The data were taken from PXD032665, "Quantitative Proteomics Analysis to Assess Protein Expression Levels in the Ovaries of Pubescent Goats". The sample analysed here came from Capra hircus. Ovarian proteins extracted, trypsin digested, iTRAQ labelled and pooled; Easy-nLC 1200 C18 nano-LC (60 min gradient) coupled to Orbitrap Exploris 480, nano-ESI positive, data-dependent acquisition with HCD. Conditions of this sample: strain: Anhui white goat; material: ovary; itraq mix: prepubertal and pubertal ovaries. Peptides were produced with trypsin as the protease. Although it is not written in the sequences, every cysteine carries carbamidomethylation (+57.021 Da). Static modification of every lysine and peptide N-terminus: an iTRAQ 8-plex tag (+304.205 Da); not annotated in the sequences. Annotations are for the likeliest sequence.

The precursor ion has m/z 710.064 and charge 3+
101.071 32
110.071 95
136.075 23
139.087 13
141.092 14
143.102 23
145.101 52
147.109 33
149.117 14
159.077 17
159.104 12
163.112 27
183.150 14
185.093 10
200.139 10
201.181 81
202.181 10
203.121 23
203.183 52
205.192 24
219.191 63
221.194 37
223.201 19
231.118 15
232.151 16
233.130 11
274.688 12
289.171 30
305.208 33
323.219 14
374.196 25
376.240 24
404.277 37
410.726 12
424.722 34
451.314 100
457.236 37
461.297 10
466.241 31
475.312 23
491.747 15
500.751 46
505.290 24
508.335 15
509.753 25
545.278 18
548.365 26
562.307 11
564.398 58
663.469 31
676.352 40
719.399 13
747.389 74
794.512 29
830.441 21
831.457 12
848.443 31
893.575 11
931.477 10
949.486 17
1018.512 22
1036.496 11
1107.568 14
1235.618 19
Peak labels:
451.314 y1 +K
564.398 y2 +I
663.469 y3 +V
794.512 y4 +M
893.575 y5 +V
505.290 b2 +AE
562.307 b3 +G
676.352 b5 +GG
747.389 b6 +A
848.443 b7 +T
949.486 b8 +T
1107.568 b10 +SA
1235.618 b11 +Q
830.441 b7-18
931.477 b8-18
1018.512 b9-18
719.399 a6
101.071 imm(Q)
Top hit: AEGGGATTSAQVMVIK (99%)
Modified residues: only the fixed ones
Molecular formula: C77[13C]14H158N24[15N]2O29S
Theoretical neutral mass: 2127.1819 Da
Matched intensity: 32%
Bonds covered: 12 of 15
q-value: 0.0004
Observed mass: 2127.170 Da
Order not fixed by the main ion series: A1-E2, S9-A10